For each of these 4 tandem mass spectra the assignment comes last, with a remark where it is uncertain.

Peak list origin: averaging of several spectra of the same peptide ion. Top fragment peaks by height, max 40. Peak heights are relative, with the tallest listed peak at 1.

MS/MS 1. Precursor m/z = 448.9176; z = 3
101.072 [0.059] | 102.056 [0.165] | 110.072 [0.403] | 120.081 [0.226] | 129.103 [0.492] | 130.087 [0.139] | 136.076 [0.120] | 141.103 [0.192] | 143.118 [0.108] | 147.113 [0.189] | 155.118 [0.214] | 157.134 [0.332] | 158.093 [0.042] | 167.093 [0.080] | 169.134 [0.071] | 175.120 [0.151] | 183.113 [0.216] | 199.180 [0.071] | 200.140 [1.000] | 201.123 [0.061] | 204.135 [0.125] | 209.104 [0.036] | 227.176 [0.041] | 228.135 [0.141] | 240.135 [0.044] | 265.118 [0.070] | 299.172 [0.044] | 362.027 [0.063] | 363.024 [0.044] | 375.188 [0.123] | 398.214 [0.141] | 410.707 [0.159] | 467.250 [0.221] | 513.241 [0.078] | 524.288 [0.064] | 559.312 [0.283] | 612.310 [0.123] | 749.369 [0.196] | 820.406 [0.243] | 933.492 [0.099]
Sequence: NIAIIAHVDH[Carbamidomethyl]GK
ID confidence: confident
What each peak is:
| m/z | ion |
|---|---|
| 110.072 | immonium H |
| 129.103 | y1-H2O |
| 130.087 | y1-NH3 |
| 147.113 | y1 |
| 199.180 | internal II-CO |
| 200.140 | a2 |
| 204.135 | y2 |
| 209.104 | internal AH |
| 227.176 | internal II |
| 228.135 | b2 |
| 299.172 | b3 |
| 375.188 | y6^2 |
| 398.214 | y3 |
| 410.707 | y7^2 |
| 467.250 | y8^2 |
| 513.241 | y4 |
| 559.312 | y10^2 |
| 612.310 | y5 |
| 749.369 | y6 |
| 820.406 | y7 |
| 933.492 | y8 |

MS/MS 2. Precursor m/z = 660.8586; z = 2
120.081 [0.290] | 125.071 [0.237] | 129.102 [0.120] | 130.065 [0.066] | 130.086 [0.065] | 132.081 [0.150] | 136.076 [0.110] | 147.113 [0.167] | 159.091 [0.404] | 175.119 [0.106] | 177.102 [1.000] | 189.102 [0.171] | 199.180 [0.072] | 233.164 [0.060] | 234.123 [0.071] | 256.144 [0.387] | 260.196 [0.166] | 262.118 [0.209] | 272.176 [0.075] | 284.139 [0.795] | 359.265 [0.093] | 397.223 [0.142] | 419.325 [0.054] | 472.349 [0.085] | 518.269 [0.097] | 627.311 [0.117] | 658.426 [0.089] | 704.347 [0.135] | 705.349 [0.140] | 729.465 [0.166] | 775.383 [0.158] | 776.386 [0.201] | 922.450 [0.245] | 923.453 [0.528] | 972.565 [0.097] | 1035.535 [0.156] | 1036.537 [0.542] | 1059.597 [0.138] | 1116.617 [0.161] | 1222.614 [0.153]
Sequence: [Carbamidomethyl]-FGSGWAWLVLK
ID confidence: confident
What each peak is:
| m/z | ion |
|---|---|
| 120.081 | immonium F |
| 129.102 | y1-H2O |
| 130.086 | y1-NH3 |
| 147.113 | y1 |
| 159.091 | immonium W |
| 177.102 | a1 |
| 234.123 | a2 |
| 260.196 | y2 |
| 262.118 | b2 |
| 359.265 | y3 |
| 472.349 | y4 |
| 658.426 | y5 |
| 729.465 | y6 |
| 972.565 | y8 |
| 1059.597 | y9 |
| 1116.617 | y10 |

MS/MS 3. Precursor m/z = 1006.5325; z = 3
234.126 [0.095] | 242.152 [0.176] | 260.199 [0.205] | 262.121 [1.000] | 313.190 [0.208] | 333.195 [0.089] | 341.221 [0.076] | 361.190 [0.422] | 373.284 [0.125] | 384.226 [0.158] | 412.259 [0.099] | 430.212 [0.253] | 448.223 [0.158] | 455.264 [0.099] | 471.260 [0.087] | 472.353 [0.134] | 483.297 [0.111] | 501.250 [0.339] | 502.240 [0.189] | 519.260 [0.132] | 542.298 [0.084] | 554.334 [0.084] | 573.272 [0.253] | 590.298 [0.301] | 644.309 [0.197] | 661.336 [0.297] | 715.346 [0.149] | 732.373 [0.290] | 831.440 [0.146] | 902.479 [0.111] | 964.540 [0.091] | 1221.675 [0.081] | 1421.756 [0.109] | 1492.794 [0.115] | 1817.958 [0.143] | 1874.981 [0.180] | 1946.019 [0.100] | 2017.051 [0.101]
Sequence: [Carbamidomethyl]-FGVSAAAAVAVAAGPVEAAEEKTEFDVILK
ID confidence: confident
What each peak is:
| m/z | ion |
|---|---|
| 234.126 | a2 |
| 242.152 | internal AAV |
| 260.199 | y2 |
| 262.121 | b2 |
| 313.190 | internal AAAV |
| 333.195 | a3 |
| 341.221 | internal AVAV |
| 361.190 | b3 |
| 373.284 | y3 |
| 430.212 | b4-H2O |
| 448.223 | b4 |
| 472.353 | y4 |
| 501.250 | b5-H2O |
| 519.260 | b5 |
| 590.298 | b6 |
| 661.336 | b7 |
| 732.373 | b8 |
| 831.440 | b9 |
| 902.479 | b10 |
| 964.540 | y8 |
| 1221.675 | y10 |
| 1421.756 | y12 |
| 1492.794 | y13 |
| 1817.958 | y16 |
| 1874.981 | y17 |
| 1946.019 | y18 |
| 2017.051 | y19 |

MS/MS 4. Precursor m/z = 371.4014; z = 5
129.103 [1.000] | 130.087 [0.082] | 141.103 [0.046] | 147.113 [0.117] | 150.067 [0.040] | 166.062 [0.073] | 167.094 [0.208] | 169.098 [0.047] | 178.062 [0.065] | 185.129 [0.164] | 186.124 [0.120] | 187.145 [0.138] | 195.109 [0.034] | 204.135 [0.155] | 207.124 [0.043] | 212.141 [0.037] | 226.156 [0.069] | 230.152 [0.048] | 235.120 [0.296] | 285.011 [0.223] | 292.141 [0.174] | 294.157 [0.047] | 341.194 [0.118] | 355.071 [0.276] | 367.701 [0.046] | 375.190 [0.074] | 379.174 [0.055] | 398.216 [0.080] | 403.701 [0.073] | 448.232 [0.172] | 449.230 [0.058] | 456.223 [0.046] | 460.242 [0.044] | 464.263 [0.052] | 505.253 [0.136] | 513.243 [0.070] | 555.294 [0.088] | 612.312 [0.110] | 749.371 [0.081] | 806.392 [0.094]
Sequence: TKPHVNVGTIGHVDH[Carbamidomethyl]GK
ID confidence: tentative
Lower-ranked matches: TKPHVNVGTIGH[Carbamidomethyl]VDHGK (tentative); TKPHVNVGTIGHVD[Carbamidomethyl]HGK (doubtful)
The fragments leave the site open.
What each peak is (best match):
| m/z | ion |
|---|---|
| 129.103 | y1-H2O |
| 130.087 | y1-NH3 |
| 147.113 | y1 |
| 186.124 | y2-H2O |
| 204.135 | y2 |
| 212.141 | b2-H2O |
| 230.152 | b2 |
| 294.157 | internal GHV |
| 375.190 | y6^2 |
| 398.216 | y3 |
| 403.701 | y7^2 |
| 448.232 | internal PHVN |
| 449.230 | internal PHVN isotope |
| 460.242 | y8^2 |
| 464.263 | b4 |
| 513.243 | y4 |
| 612.312 | y5 |
| 749.371 | y6 |
| 806.392 | y7 |

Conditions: Organism(s): Escherichia coli. Fragmentation method: HCD.